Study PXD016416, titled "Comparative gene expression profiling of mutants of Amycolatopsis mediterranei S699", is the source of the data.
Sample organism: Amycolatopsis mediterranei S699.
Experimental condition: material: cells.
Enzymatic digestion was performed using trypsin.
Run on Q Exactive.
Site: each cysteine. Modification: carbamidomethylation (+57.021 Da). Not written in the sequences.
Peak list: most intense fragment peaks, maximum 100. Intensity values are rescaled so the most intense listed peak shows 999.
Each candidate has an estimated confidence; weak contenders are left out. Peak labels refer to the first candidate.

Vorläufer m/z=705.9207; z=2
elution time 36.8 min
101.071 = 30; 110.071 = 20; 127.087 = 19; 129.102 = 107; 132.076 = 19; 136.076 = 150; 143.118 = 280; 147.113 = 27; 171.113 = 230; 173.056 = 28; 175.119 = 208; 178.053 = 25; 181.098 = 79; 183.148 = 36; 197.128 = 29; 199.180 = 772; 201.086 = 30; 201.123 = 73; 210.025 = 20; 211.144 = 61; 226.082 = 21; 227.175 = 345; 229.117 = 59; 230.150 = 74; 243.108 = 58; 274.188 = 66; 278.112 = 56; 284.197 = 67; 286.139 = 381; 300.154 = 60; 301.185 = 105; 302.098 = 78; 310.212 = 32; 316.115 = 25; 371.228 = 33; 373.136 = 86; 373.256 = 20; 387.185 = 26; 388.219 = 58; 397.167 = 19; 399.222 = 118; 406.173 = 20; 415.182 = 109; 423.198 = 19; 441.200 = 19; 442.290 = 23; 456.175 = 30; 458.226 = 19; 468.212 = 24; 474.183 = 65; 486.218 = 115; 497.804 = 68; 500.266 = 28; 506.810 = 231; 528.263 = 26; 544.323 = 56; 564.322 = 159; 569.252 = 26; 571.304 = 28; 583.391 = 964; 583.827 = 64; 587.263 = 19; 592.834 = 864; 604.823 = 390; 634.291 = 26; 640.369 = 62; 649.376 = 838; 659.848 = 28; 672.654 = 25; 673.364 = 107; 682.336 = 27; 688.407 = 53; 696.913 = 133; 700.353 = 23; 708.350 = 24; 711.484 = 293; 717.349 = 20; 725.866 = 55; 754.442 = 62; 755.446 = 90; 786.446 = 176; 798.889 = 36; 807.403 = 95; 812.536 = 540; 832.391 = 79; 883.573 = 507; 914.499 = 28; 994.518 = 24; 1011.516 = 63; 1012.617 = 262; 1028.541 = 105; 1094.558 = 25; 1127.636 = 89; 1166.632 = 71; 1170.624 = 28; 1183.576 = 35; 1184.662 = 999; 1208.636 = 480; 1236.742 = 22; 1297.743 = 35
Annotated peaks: 175.119 -> y1+ +R; 274.188 -> y2+ +V; 373.256 -> y3+ +V; 583.391 -> y5+ +PL; 711.484 -> y6+ +K; 812.536 -> y7+ +T; 883.573 -> y8+ +A; 442.290 -> y8++; 1012.617 -> y9+ +E; 506.810 -> y9++; 1127.636 -> y10+ +D; 564.322 -> y10++; 1184.662 -> y11+ +G; 592.834 -> y11++; 1297.743 -> y12+ +L; 649.376 -> y12++; 227.175 -> b2+ +IL; 284.197 -> b3+ +G; 399.222 -> b4+ +D; 528.263 -> b5+ +E; 700.353 -> b7+ +AT; 497.804 -> y9-H2O++; 583.827 -> y11-H2O++; 640.369 -> y12-H2O++; 682.336 -> b7-H2O+; 199.180 -> a2+; 371.228 -> a4+; 696.913 -> precursor-H2O++; 143.118 -> internal LG-CO; 171.113 -> internal LG; 173.056 -> internal GD; 183.148 -> internal PL-CO; 201.086 -> internal EA; 211.144 -> internal PL; 230.150 -> internal TK; 286.139 -> internal LGD; 301.185 -> internal ATK; 302.098 -> internal GDE; 310.212 -> internal PLV; 316.115 -> internal DEA; 373.136 -> internal GDEA; 415.182 -> internal LGDE
What it could be:
#1 ILGDEATKPLVVR | very high
Chemical formula: C63H111N17O19 | Monoisotopic mass: 1409.8242 Da | Precursor mass error: +1.9 ppm | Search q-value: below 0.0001 | Protein match: Succinate--CoA ligase [ADP-forming] subunit beta (sucC, A0A9R0NRH5) | Measured neutral mass: 1409.827 Da | Stretches of unproven order: P9-L10